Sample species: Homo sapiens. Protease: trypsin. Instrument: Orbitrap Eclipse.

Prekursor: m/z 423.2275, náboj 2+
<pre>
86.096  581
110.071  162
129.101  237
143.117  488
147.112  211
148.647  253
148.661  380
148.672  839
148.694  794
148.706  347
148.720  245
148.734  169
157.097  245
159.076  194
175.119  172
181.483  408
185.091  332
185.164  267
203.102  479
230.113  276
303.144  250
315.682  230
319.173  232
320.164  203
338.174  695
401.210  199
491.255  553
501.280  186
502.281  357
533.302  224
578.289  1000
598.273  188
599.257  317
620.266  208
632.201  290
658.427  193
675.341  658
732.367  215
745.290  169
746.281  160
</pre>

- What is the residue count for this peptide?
  The peptide has 9 residues.

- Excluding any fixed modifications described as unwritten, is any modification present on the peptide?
  None to report.

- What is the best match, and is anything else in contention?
  GLPSTASGR [99%]

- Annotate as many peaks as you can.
  86.10: immonium L/I | 143.12: a2 | 175.12: y1 | 319.17: y3 | 338.17: y7^2 | 491.26: y5 | 578.29: y6 | 675.34: y7

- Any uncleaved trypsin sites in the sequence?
  It has none.